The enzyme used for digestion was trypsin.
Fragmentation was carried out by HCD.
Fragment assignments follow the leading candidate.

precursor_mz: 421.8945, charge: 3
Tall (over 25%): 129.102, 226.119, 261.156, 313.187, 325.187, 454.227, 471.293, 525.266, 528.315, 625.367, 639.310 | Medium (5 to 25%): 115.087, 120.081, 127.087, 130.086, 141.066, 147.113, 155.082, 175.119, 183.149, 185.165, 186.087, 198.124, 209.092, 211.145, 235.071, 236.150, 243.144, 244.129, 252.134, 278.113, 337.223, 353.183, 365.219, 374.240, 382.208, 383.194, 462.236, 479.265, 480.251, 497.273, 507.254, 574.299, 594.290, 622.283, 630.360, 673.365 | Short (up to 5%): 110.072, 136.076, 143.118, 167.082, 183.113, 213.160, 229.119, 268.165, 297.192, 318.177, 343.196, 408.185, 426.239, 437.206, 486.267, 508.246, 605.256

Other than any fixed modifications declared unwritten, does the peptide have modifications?
No.

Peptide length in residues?
Residue count: 12.

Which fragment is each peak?
127.087 is int. PG-CO; 129.102 is y1-H2O; 130.086 is y1-NH3; 147.113 is y1; 155.082 is int. PG; 183.149 is int. PL-CO; 186.087 is int. AN; 198.124 is a2; 209.092 is b2-NH3; 211.145 is int. PL; 226.119 is b2; 229.119 is int. VE; 236.150 is y4++; 243.144 is y2-H2O; 244.129 is y2-NH3; 252.134 is int. PGP; 261.156 is y2; 268.165 is int. GPL; 297.192 is a3; 313.187 is y6++; 325.187 is b3; 365.219 is int. PGPL; 374.240 is y3; 382.208 is int. GPLN; 437.206 is b4-NH3; 454.227 is b4; 471.293 is y4; 479.265 is int. PGPLN; 497.273 is a5; 507.254 is b5-H2O; 508.246 is b5-NH3; 525.266 is b5; 528.315 is y5; 622.283 is b6-NH3; 625.367 is y6; 639.310 is b6

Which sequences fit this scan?
PQVEANPGPLNK (99%)

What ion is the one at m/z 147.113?
The peak at m/z 147.113 is assigned to y1, which represents the last residue (K), charge 1+.

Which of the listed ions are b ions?
b2, b3, b4, b5 and b6.